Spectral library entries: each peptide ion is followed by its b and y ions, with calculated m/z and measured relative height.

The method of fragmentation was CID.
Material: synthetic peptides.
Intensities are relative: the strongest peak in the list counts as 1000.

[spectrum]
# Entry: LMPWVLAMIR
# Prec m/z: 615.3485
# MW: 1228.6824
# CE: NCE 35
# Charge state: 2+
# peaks
493.286 | 1000 y8++
985.565 | 151 y8
419.243 | 35 y3
603.365 | 30 y5
245.132 | 23 b2
490.281 | 21 y4
740.416 | 20 b6
811.453 | 17 b7
627.332 | 13 b5
942.494 | 10 b8
702.433 | 10 y6
558.806 | 7 y9++
288.203 | 7 y2
1055.578 | 7 b9
888.512 | 7 y7
528.264 | 3 b4
175.119 | 2 y1
302.186 | 1 y5++
342.185 | 1 b3

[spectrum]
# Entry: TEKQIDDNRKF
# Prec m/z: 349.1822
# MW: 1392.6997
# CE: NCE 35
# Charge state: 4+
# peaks
340.180 | 1000 y5++
388.544 | 836 y9+++
282.666 | 638 y4++
431.558 | 510 y10+++
397.693 | 308 y6++
454.235 | 187 y7++
231.098 | 142 b2
410.214 | 127 b10+++
415.698 | 72 b7++
518.265 | 71 y8++
487.251 | 60 b4
600.335 | 59 b5
303.159 | 47 y7+++
300.671 | 42 b5++
166.086 | 41 y1
358.185 | 34 b6++
359.193 | 33 b3
450.282 | 25 y3
367.516 | 24 b9+++
294.181 | 22 y2
564.325 | 19 y4
244.129 | 15 b4++
227.122 | 7 y5+++
679.352 | 7 y5
582.312 | 6 y9++
715.362 | 4 b6
180.100 | 3 b3++
550.770 | 3 b9++
646.833 | 2 y10++
794.379 | 2 y6
188.780 | 1 y4+++
830.389 | 1 b7

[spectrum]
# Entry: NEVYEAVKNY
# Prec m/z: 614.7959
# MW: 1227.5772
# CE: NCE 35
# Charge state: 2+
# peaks
805.373 | 1000 b7
886.430 | 820 y7
424.219 | 768 y3
343.161 | 532 b3
933.468 | 447 b8
296.124 | 387 y2
985.499 | 371 y8
723.367 | 343 y6
1047.510 | 310 b9
244.093 | 271 b2
706.304 | 235 b6
524.259 | 217 b9++
523.287 | 198 y4
594.325 | 178 y5
506.225 | 162 b4
635.267 | 103 b5
467.237 | 53 b8++
297.666 | 39 y5++
182.081 | 38 y1
362.187 | 21 y6++
493.253 | 17 y8++
557.774 | 15 y9++
443.719 | 6 y7++
1114.542 | 4 y9

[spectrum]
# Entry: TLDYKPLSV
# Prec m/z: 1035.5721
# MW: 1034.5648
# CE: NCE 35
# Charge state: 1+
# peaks
706.413 | 1000 y6
918.493 | 716 b8
493.229 | 624 b4
330.166 | 505 b3
831.461 | 431 b7
415.255 | 376 y4
621.324 | 339 b5
543.350 | 263 y5
821.440 | 157 y7
718.377 | 90 b6
934.524 | 9 y8